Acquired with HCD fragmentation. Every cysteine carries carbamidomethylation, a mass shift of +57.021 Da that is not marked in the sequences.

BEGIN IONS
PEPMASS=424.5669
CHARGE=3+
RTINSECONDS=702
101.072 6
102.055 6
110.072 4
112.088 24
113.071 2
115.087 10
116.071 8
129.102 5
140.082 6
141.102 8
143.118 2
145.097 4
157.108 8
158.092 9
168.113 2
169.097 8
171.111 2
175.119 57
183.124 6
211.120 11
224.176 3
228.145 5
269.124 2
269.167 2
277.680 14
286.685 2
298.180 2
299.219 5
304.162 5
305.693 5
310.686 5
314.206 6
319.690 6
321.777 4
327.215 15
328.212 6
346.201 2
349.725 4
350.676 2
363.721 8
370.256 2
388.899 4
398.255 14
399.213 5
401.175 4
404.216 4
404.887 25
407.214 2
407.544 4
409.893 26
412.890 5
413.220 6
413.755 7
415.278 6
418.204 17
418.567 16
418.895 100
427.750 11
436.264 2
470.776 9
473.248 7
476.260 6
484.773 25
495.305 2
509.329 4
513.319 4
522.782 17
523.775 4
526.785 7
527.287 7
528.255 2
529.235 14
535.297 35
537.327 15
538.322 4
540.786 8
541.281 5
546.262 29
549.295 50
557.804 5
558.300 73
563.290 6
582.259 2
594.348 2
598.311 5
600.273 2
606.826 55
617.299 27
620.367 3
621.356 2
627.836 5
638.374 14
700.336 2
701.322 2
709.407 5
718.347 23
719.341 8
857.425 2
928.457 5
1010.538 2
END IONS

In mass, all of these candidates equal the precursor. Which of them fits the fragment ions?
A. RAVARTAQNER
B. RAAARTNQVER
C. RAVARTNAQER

Best fit: A

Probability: 90%
Peak annotations:
418.895,prec-NH3^3
558.300,y10^2
175.119,y1
549.295,b10^2
546.262,y4
617.299,y5
484.773,b9^2
112.088,immonium R-NH3
718.347,y6
418.204,y3
522.782,y9^2
418.567,prec-H2O^3
537.327,b5-NH3
327.215,b3
277.680,b5^2
638.374,b6-NH3
529.235,y4-NH3
398.255,b4
427.750,b8^2
211.120,b2-NH3
158.092,y1-NH3
363.721,b7^2
540.786,b10-NH3^2
157.108,y1-H2O
473.248,y8^2
319.690,b6-NH3^2
102.055,immonium E
101.072,immonium Q
476.260,b9-NH3^2
228.145,b2
928.457,y8-NH3
304.162,y2
299.219,a3
709.407,b7-NH3
401.175,y3-NH3
269.167,b5-NH3^2
701.322,y6-NH3
600.273,y5-NH3
370.256,a4
857.425,y7-NH3
143.118,int(AV-CO)
528.255,y4-H2O
171.111,int(AV)
350.676,y6-H2O^2
700.336,y6-H2O